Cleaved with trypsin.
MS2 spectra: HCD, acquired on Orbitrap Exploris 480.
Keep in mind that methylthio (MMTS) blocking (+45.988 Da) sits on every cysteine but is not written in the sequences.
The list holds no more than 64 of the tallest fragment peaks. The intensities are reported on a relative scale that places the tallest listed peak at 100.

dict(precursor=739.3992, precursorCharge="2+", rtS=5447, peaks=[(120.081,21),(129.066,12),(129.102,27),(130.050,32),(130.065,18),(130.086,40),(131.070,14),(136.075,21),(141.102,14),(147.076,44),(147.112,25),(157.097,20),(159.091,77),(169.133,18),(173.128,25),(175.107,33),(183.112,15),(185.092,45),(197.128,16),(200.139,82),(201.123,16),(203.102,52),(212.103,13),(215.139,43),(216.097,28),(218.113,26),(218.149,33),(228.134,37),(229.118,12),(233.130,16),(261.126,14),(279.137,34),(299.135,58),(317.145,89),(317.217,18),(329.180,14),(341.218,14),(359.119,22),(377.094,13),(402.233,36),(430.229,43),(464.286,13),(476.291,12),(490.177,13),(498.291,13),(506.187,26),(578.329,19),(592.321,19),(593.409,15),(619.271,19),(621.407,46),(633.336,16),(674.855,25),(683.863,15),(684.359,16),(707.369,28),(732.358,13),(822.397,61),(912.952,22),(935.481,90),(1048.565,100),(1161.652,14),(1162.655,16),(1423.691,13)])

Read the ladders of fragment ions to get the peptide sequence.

Converting the precursor at m/z 739.3992 (2+) to neutral mass gives 1476.784 Da.

Reading the y ions from the C-terminus, with water plus a proton (19.018) as the start:
y1 147.112: +128.094 = K
y2 218.149: +71.037 = A
y3 317.217: +99.068 = V
y4 464.286: +147.069 = F
y5 578.329: +114.043 = N
y6 707.369: +129.040 = E
y7 822.397: +115.028 = D
y8 935.481: +113.084 = L/I
y9 1048.565: +113.084 = L/I
y10 1161.652: +113.087 = L/I
Mass difference, last y ion to MH+: 316.14 = a gap, not read here

Reading the b ions from the N-terminus, with a proton (1.007) as the start:
b2 203.102: +202.095 = possibly A + M, or T + T (order not shown)
b3 317.145: +114.043 = N
b4 430.229: +113.084 = L/I

These singly charged ions give only part of the sequence: [202.095 Da]NLLLDENFVAK. Mass does not tell L from I, so L stands for either.

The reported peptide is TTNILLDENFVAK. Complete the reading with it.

202.095 Da is TT, whose residues add up to 202.095.
Total: 1476.782 Da calculated, 1476.784 Da from the precursor.

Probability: 99%
Fragment assignments: 120.081 (imm(F)) | 129.102 (y1-H2O) | 130.086 (y1-NH3) | 147.112 (y1) | 175.107 (a2) | 185.092 (b2-H2O) | 200.139 (y2-H2O) | 201.123 (y2-NH3) | 203.102 (b2) | 216.097 (internal TN) | 218.149 (y2) | 228.134 (internal NI) | 229.118 (internal LD) | 299.135 (b3-H2O) | 317.145 (b3) | 317.217 (y3) | 329.180 (internal TNI) | 341.218 (internal NIL) | 359.119 (internal DEN) | 402.233 (a4) | 430.229 (b4) | 464.286 (y4) | 506.187 (internal DENF) | 578.329 (y5) | 707.369 (y6) | 822.397 (y7) | 935.481 (y8) | 1048.565 (y9) | 1161.652 (y10) | 1162.655 (y10 isotope)